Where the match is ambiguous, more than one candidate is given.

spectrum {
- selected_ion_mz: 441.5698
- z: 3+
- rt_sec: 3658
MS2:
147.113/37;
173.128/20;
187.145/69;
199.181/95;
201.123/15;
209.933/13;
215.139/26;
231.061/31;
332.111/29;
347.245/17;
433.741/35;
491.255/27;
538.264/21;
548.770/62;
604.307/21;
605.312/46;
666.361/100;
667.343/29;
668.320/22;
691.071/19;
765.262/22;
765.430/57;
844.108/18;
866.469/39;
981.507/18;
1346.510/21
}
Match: LLDDTVFRSEK [near certain]
Molecular formula: C58H95N15O20; Calculated monoisotopic mass: 1321.6878 Da; Precursor error: -0.2 ppm; Backbone bonds with an ion: 7 of 10; Source protein: Proteasome subunit alpha type (RvY_09823-1, A0A1D1VF45); Protein positions: 55-65; Stretches of unproven order: F7-E10
Ion assignments:
y5 666.361
a2 199.181
y9^2 548.770
y6 765.430
y10^2 605.312
y7 866.469
y1 147.113
y7^2 433.741
internal DD 231.061
internal DDT 332.111
y8^2 491.255
internal TV-CO 173.128
y8 981.507
internal TV 201.123

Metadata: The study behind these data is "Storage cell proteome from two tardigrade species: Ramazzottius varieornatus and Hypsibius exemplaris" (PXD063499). The study's record names Ramazzottius varieornatus and Hypsibius exemplaris. Experimental condition: material: storage cells; treatment: starved 48 h. Proteins were digested with trypsin. The mass spectrometer used was Orbitrap Exploris 480, with HCD as the fragmentation method.